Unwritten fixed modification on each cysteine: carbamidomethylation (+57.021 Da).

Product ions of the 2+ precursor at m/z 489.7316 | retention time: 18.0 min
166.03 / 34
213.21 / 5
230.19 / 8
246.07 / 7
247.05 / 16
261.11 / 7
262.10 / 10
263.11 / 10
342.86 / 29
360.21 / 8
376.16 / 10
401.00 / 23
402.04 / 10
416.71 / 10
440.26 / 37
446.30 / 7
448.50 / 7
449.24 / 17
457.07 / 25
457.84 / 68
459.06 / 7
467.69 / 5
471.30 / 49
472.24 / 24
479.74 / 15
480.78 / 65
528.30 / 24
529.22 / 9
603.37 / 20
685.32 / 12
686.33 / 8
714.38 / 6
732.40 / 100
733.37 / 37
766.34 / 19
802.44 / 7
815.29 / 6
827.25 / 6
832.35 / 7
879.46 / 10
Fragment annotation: 360.21: y3 +NVK, 603.37: y5 +NE, 732.40: y6 +E, 879.46: y7 +M[Oxidation], 440.26: y7^2, 247.05: b2 +VM[Oxidation], 376.16: b3 +E, 832.35: b7, 714.38: y6-18, 230.19: b2-17, 815.29: b7-17, 480.78: precursor-18^2
Candidate peptides:
1. VM[Oxidation]ENENVK | almost certain
Monoisotopic mass: 977.4488 Da; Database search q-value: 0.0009; Taxon: Thermaerobacillus caldiproteolyticus; Neutral mass: 977.449 Da; Residues the ladder does not order: N4-E5, N6-V7

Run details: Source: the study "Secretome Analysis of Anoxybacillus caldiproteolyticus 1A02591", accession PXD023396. Sample from Thermaerobacillus caldiproteolyticus. Sample details: strain: 1A02591; material: culture supernatant (secretome); medium: casein medium (0.3% casein, 0.2% yeast extract, artificial seawater, pH 7.5); time: 12 h growth at 55°C; extract: TCA/acetone precipitated proteins, trypsin digest; genome: JAEILW000000000. Peptides were generated by digestion with trypsin. Measured on LTQ Orbitrap Elite (CID). Fragment tolerance: 0.5 m/z.